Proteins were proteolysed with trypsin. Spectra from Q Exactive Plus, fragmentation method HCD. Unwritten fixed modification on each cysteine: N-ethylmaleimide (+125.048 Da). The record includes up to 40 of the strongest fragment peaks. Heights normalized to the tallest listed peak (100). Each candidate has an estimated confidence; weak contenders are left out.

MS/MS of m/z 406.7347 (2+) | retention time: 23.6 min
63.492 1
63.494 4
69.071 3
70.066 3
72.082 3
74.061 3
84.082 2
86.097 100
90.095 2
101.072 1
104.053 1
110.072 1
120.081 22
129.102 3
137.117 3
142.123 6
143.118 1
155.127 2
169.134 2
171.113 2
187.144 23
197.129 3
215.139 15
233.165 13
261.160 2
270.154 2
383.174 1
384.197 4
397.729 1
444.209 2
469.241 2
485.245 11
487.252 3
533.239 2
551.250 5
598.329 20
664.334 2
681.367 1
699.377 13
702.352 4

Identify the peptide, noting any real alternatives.
  ITITNDK(+8) (99%)

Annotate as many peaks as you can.
74.061  imm T
86.097  imm L/I
137.117  y1-H2O
155.127  y1
187.144  a2
197.129  b2-H2O
215.139  b2
270.154  y2
384.197  y3
397.729  p-H2O 2+
444.209  int ITND
485.245  y4
598.329  y5
681.367  y6-H2O
699.377  y6